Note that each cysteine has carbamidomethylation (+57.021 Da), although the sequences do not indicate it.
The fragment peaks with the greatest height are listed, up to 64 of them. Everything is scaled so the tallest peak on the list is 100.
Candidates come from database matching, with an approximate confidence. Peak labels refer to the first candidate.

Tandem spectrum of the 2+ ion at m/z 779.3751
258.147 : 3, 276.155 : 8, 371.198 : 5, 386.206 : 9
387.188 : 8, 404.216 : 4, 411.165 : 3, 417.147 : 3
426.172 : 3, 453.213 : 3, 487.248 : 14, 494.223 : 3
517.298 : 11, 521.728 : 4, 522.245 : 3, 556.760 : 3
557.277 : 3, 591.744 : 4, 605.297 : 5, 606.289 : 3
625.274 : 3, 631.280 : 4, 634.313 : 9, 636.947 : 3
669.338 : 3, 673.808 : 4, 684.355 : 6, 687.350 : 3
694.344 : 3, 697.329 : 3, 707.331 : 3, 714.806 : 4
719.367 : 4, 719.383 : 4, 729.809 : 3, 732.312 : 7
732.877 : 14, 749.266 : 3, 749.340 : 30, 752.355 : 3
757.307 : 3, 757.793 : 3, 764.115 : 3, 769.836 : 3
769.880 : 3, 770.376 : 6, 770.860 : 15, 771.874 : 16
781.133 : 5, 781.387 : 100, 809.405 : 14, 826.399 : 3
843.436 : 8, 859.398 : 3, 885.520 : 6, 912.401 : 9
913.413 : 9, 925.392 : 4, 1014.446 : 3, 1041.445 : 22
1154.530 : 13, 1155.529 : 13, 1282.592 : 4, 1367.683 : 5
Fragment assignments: y2 +EK (276.16) | y3 +Q (404.22) | y4 +L (517.30) | y6 +YE (809.41) | b4 (487.25) | b5 +F (634.31) | b6 +D (749.34) | b7 +Y (912.40) | b8 +E (1041.45) | b9 +L (1154.53) | b10 +Q (1282.59) | y2-H2O (258.15) | y3-H2O (386.21) | y3-NH3 (387.19) | b6-NH3 (732.31) | p-NH3++ (770.86) | b9 isotope (1155.53)
Matches:
1. RACVFDYELQEK (99%)
Modified residues: only the fixed ones | Chemical formula: C68H104N18O22S | Monoisotopic mass: 1556.7293 Da | Backbone bonds with an ion: 7 of 11 | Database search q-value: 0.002 | Precursor neutral mass: 1556.736 Da | Order taken from the database: R1-V4, E11-K12

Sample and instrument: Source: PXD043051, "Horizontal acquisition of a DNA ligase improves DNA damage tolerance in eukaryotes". In terms of species, the sample is from Adineta vaga. Experimental condition: material: whole animal soluble protein extract. Digestion of the proteins employed trypsin. For these measurements the instrument was timsTOF Pro.